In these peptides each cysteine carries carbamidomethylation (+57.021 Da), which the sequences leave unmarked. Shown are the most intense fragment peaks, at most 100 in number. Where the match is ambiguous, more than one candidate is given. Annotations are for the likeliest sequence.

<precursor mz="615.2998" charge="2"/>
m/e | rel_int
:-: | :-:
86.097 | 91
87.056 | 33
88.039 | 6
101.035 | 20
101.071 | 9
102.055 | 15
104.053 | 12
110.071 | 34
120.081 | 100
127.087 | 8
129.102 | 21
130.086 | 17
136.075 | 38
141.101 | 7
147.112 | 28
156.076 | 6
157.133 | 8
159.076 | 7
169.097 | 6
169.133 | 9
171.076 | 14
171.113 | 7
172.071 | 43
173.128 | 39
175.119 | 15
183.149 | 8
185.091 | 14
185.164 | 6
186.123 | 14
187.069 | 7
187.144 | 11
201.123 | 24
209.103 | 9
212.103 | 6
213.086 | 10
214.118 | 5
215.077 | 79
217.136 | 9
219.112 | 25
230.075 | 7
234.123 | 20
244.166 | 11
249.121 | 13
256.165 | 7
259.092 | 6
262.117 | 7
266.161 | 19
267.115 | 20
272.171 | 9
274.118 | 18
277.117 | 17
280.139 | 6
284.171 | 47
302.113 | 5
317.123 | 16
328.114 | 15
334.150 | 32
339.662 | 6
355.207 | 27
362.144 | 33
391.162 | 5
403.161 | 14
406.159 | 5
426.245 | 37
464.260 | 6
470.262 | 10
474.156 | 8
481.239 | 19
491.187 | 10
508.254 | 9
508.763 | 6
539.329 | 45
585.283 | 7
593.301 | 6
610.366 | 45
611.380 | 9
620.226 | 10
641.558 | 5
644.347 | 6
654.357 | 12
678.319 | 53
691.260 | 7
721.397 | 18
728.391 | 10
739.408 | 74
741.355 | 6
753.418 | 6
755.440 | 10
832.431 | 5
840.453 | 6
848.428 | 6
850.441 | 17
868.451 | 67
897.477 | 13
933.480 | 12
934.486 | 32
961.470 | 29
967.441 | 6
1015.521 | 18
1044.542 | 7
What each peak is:
  120.081 immonium F
  86.097 immonium L/I
  215.077 b2
  739.408 y7
  868.451 y8
  284.171 y2
  539.329 y5
  610.366 y6
  426.245 y4
  110.071 immonium H
  362.144 b3
  87.056 immonium N
  334.150 a3
  147.112 y1
  355.207 y3
  129.102 y1-H2O
  234.123 internal-NF-CO
  101.035 b1
  266.161 y2-H2O
  721.397 y7-H2O
  1015.521 y9
  850.441 y8-H2O
  130.086 y1-NH3
  277.117 internal-FE
  102.055 immonium E
  249.121 internal-FE-CO
  491.187 b4
  620.226 b5
  209.103 internal-AH
  474.156 b4-NH3
  691.260 b6
  256.165 internal-ALA
  262.117 internal-NF
  280.139 internal-AAH
  259.092 internal-EE
  406.159 internal-FEE
  391.162 internal-NFE
Peptide: (+43.01)-GNFEEALAAHK
Confidence: good, 90%
PTMs: carbamylation on the N-terminus
Calculated mass: 1228.5837 Da
Error: +1.1 ppm
Bond coverage: 10 of 10
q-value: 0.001
Source protein: Protein disulfide-isomerase (P4HB, A0A8C0RUF5)
Protein positions: 34-44
Organism: Canis lupus

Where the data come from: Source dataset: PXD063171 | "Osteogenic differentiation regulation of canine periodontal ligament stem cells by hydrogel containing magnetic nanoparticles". The analysed material came from Canis lupus lupus. Conditions of this sample: material: periodontal ligament stem cells. Enzymatic digestion was performed using trypsin. These spectra were measured on Q Exactive.